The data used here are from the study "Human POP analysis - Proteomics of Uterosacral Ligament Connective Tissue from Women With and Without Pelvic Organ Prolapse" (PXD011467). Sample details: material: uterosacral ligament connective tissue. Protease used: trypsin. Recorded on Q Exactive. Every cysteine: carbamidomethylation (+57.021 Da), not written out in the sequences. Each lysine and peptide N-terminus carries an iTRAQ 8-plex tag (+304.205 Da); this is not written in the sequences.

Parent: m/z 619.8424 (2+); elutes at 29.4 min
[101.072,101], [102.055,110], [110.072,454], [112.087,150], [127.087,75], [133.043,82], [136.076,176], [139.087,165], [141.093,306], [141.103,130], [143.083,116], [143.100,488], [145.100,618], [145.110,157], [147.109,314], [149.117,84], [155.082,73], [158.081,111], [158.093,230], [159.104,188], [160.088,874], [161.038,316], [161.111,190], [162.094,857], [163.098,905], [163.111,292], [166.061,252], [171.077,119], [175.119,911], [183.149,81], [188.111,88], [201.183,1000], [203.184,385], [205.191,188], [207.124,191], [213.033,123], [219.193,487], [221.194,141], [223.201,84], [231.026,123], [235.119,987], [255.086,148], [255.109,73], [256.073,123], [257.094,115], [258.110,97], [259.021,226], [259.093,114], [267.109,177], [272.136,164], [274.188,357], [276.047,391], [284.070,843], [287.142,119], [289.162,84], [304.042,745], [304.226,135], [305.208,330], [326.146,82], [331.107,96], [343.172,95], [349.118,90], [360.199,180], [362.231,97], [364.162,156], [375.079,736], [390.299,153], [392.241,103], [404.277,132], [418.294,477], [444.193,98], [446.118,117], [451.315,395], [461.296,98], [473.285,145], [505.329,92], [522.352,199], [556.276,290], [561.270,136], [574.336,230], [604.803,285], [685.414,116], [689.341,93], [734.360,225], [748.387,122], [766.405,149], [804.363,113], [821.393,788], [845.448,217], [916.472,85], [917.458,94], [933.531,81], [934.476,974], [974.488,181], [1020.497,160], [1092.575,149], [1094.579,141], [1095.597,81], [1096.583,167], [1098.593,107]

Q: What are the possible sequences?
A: ISCTIANR
Confidence in the match: near certain, 99%

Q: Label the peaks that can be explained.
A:
y1 175.12
y2 289.16
y3 360.20
y4 473.29
y5 574.34
y6 734.36
y7 821.39
b1 418.29
b2 505.33
b4 766.41
y1-17 158.09
y2-17 272.14
y3-17 343.17
y7-17 804.36
b4-18 748.39
a1 390.30
immonium R-17 112.09
immonium C(cam) 133.04

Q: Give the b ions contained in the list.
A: b1, b2 and b4.

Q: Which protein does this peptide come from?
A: Fibronectin (FN1, P02751), residues 133 to 140.

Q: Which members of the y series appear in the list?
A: y1, y2, y3, y4, y5, y6 and y7.

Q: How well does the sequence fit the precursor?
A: The theoretical value, m/z 619.8451, yields a relative error of -4.3 ppm.